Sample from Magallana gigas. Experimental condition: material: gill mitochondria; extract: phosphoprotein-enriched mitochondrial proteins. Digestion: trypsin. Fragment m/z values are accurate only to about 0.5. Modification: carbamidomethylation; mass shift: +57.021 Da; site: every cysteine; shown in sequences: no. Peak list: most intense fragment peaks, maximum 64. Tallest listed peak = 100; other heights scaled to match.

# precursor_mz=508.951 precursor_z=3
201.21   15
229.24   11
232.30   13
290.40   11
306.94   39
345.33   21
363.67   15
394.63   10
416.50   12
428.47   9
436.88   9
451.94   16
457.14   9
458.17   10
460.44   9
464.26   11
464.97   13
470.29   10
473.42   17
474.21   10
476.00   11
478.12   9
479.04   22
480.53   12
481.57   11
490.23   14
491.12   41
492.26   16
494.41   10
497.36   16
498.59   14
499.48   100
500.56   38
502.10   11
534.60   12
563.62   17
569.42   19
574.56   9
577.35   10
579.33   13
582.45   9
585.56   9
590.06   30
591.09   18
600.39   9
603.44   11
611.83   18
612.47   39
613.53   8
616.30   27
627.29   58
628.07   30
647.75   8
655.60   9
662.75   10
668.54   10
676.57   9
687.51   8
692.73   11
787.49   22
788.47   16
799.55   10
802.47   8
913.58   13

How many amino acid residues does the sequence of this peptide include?
It has 15 residues.

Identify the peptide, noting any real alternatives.
1. VGVVDVTENPGLLGR | secure, 99%

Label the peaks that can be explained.
y2	232.30
y3	345.33
y6	612.47
y6++	306.94
y8++	428.47
y9++	479.04
b5	470.29
b6	569.42
b8	799.55
b9	913.58
b11++	534.60
b13++	647.75
y6 iso1	613.53

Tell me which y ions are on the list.
y2, y3, y6, y8 and y9.

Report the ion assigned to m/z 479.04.
What appears at m/z 479.04 is y9++, namely the last 9 residues (TENPGLLGR), charge 2+.

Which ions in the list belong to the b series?
b5, b6, b8, b9, b11 and b13.

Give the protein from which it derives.
Thioredoxin domain-containing protein (A0A8W8I334), residues 70 to 84.